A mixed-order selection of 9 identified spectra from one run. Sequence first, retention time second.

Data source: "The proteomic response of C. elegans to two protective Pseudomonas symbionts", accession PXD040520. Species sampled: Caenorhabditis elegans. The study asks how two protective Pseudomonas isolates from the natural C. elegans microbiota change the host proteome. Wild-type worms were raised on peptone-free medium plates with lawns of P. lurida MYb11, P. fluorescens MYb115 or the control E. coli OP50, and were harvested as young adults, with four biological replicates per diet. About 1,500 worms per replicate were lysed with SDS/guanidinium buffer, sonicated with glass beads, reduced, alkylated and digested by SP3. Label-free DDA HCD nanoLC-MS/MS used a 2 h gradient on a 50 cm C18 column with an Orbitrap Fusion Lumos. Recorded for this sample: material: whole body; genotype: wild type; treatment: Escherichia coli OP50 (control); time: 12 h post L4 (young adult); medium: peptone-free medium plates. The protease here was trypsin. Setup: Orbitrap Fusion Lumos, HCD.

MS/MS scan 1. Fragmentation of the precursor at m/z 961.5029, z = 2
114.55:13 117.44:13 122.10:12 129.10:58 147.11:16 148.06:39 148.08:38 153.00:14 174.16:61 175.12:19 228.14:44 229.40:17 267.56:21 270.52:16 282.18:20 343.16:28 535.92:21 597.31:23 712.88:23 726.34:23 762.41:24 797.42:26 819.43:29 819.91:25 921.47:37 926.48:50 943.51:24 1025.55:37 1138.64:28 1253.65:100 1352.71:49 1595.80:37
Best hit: GGIVNEVDLVESLNAGHAK - 0.99
Peak labels: [(129.10, "y1-H2O"), (147.11, "y1"), (228.14, "b3"), (343.16, "int. VNE"), (597.31, "y6"), (797.42, "y8"), (926.48, "y9"), (1025.55, "y10"), (1138.64, "y11"), (1253.65, "y12"), (1352.71, "y13"), (1595.80, "y15")]
RT (min): 114.4

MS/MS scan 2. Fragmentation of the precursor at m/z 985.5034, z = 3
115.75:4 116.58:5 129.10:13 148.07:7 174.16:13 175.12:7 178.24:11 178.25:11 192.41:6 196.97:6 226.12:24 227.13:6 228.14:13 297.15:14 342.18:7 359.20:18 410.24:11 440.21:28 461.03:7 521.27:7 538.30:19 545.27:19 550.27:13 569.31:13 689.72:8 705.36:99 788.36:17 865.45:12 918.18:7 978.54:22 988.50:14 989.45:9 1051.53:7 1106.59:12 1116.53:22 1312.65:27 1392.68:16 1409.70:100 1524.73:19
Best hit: LNVNQPQAIQPQVDPPVQTVNEGEPSR - 0.99
Peak labels: [(175.12, "y1"), (226.12, "int. QP"), (228.14, "b2"), (297.15, "int. PQA"), (342.18, "y3-NH3"), (359.20, "y3"), (410.24, "int. PQAI"), (440.21, "int. PQVD"), (538.30, "int. PQAIQ"), (545.27, "y5"), (569.31, "b5"), (705.36, "y13++"), (788.36, "y7"), (865.45, "b8"), (978.54, "b9"), (1106.59, "b10"), (1116.53, "y10"), (1312.65, "y12"), (1392.68, "y13-NH3"), (1409.70, "y13"), (1524.73, "y14")]
RT (min): 105.2

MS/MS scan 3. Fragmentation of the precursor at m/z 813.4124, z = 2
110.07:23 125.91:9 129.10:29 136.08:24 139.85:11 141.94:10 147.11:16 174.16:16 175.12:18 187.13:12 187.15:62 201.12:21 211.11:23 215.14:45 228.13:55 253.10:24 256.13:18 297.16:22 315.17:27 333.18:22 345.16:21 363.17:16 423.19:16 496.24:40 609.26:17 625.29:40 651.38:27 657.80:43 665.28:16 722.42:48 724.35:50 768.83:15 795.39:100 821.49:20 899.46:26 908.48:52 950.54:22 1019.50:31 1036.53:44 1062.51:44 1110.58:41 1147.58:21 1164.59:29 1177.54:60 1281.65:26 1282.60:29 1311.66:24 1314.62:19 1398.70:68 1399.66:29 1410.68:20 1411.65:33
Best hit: VQSFQQIAVEYGEK - 0.99
Peak labels: [(129.10, "y1-H2O"), (136.08, "imm. Y"), (147.11, "y1"), (211.11, "b2-NH3"), (228.13, "b2"), (297.16, "b3-H2O"), (315.17, "b3"), (333.18, "y3"), (496.24, "y4"), (625.29, "y5"), (724.35, "y6"), (795.39, "y7"), (908.48, "y8"), (1019.50, "y9-NH3"), (1036.53, "y9"), (1164.59, "y10"), (1311.66, "y11"), (1398.70, "y12")]
RT (min): 104.6

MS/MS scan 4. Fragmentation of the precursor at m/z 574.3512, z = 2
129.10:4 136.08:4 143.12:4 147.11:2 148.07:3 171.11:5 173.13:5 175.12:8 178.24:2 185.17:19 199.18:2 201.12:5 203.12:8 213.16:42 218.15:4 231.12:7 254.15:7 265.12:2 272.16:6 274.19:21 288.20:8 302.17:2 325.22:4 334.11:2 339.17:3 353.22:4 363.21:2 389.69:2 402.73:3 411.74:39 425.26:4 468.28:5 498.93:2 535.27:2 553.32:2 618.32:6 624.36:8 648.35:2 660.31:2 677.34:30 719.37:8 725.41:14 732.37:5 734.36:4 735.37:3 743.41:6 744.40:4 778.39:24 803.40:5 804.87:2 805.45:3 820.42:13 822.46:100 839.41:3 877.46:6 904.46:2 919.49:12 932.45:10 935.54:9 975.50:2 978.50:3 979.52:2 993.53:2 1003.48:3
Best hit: VLIPTAQHIR - 0.99
Peak labels: [(175.12, "y1"), (185.17, "a2"), (213.16, "b2"), (288.20, "y2"), (363.21, "y6++"), (402.73, "y7-H2O++"), (411.74, "y7++"), (425.26, "y3"), (468.28, "y8++"), (553.32, "y4"), (624.36, "y5"), (648.35, "int. PTAQHI"), (725.41, "y6"), (822.46, "y7"), (935.54, "y8")]
RT (min): 61.2

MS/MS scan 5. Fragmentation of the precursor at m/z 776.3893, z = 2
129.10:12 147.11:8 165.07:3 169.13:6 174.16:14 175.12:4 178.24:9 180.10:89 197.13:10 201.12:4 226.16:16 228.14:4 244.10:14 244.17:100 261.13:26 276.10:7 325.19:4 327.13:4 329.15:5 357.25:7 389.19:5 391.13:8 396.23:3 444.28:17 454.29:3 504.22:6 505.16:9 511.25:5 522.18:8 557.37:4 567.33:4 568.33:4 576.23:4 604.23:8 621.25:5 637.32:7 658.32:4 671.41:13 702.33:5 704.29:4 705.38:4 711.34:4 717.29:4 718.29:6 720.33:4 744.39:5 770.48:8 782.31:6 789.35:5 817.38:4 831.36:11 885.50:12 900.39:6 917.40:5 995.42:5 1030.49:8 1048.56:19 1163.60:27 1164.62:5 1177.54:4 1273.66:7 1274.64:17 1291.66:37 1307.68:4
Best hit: LM[Oxidation]QDYDVNISIPK - 0.99
Peak labels: [(129.10, "y1-H2O"), (147.11, "y1"), (197.13, "b2-CH4SO"), (201.12, "int. IS"), (226.16, "y2-H2O"), (228.14, "int. NI"), (244.17, "y2"), (261.13, "b2"), (276.10, "int. M[Oxidation]Q"), (325.19, "b3-CH4SO"), (329.15, "int. DVN"), (357.25, "y3"), (389.19, "b3"), (391.13, "int. M[Oxidation]QD"), (444.28, "y4"), (504.22, "b4"), (522.18, "int. QDYD"), (557.37, "y5"), (637.32, "y11-H2O++"), (671.41, "y6"), (711.34, "y12-NH3++"), (744.39, "parent-CH4SO++"), (770.48, "y7"), (782.31, "b6"), (817.38, "b7-CH4SO"), (885.50, "y8"), (995.42, "b8"), (1048.56, "y9"), (1163.60, "y10"), (1177.54, "b10-H2O"), (1274.64, "y11-NH3"), (1291.66, "y11")]
RT (min): 104.7

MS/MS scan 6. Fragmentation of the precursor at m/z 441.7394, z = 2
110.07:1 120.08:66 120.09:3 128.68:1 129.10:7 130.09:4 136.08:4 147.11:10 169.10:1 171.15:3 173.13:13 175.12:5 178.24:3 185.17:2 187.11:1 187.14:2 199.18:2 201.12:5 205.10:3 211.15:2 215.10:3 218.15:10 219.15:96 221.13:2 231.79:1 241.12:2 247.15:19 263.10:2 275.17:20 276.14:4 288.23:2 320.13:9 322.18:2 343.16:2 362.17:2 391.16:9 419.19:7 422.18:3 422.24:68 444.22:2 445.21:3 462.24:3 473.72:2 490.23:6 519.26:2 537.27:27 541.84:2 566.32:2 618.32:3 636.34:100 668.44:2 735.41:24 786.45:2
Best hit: FVVDFGAK - 0.99
Peak labels: [(120.08, "imm. F"), (129.10, "y1-H2O"), (130.09, "y1-NH3"), (147.11, "y1"), (187.11, "int. VD-CO"), (201.12, "y2-NH3"), (205.10, "int. FG"), (215.10, "int. VD"), (218.15, "y2"), (219.15, "a2"), (247.15, "b2"), (263.10, "int. DF"), (275.17, "y3"), (276.14, "int. FGA"), (320.13, "int. DFG"), (362.17, "int. VDF"), (391.16, "int. DFGA"), (419.19, "int. VDFG"), (422.24, "y4"), (519.26, "y5-H2O"), (537.27, "y5"), (618.32, "y6-H2O"), (636.34, "y6"), (735.41, "y7")]
RT (min): 95.5

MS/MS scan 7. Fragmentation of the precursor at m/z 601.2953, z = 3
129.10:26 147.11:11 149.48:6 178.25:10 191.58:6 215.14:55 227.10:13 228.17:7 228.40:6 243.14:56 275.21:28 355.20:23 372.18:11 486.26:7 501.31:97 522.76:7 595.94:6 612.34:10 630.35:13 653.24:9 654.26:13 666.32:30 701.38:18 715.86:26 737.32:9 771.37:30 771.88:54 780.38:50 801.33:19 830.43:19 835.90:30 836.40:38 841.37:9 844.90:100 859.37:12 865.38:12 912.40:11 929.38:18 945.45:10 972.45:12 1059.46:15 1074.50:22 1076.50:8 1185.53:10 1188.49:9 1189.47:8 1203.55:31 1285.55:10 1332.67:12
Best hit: IEEVKEEDEAEPEKK - 0.99
Peak labels: [(129.10, "y1-H2O"), (147.11, "y1"), (215.14, "a2"), (227.10, "int. EP"), (228.17, "int. VK"), (243.14, "b2"), (275.21, "y2"), (355.20, "int. PEK"), (372.18, "b3"), (486.26, "int. EEVK"), (501.31, "y4"), (612.34, "y5-H2O"), (630.35, "y5"), (666.32, "y11++"), (701.38, "y6"), (715.86, "y12++"), (771.37, "y13-H2O++"), (771.88, "y13-H2O++ M+1"), (780.38, "y13++"), (830.43, "y7"), (835.90, "y14-H2O++"), (836.40, "y14-NH3++"), (844.90, "y14++"), (945.45, "y8"), (972.45, "b8"), (1074.50, "y9"), (1185.53, "y10-H2O"), (1203.55, "y10")]
RT (min): 29.6

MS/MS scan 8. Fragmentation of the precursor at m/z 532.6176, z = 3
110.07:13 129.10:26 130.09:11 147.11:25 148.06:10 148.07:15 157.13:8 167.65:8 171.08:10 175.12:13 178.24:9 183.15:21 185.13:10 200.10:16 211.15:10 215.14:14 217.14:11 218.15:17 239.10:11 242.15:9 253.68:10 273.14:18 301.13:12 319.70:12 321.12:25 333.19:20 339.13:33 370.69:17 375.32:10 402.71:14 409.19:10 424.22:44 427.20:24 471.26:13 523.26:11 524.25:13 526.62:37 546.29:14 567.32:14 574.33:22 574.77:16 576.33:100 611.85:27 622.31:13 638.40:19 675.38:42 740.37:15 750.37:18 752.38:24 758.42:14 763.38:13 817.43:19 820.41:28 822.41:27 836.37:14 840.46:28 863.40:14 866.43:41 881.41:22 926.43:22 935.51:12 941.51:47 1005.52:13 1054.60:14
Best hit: QGTSAPLTSDHAIVAK - 0.99
Peak labels: [(110.07, "imm. H"), (129.10, "y1-H2O"), (130.09, "y1-NH3"), (147.11, "y1"), (218.15, "y2"), (319.70, "y6++"), (427.20, "b5-H2O"), (471.26, "y9++"), (524.25, "b6-H2O"), (526.62, "parent-H2O+++"), (567.32, "y11-H2O++"), (574.77, "b12-H2O++"), (576.33, "y11++"), (611.85, "y12++"), (638.40, "y6"), (840.46, "y8"), (941.51, "y9"), (1054.60, "y10")]
RT (min): 51.5

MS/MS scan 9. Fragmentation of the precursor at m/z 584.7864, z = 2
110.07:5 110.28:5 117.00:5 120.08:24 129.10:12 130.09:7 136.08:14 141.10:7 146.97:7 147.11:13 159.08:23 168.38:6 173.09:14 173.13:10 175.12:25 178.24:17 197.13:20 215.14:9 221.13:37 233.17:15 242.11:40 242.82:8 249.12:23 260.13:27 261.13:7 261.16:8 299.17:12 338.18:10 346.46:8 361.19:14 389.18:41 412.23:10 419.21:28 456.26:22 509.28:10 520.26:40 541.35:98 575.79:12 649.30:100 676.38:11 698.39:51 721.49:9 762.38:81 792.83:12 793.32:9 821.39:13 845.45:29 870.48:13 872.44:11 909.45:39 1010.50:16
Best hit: SATFIETPM[Oxidation]R - 0.99
Peak labels: [(120.08, "imm. F"), (159.08, "b2"), (173.09, "int. AT"), (175.12, "y1"), (221.13, "int. TF-CO"), (242.11, "b3-H2O"), (249.12, "int. TF"), (260.13, "b3"), (389.18, "b4-H2O"), (419.21, "y3"), (456.26, "y4-CH4SO"), (520.26, "y4"), (575.79, "parent-H2O++"), (649.30, "y5"), (698.39, "y6-CH4SO"), (762.38, "y6"), (845.45, "y7-CH4SO"), (909.45, "y7"), (1010.50, "y8")]
RT (min): 66.3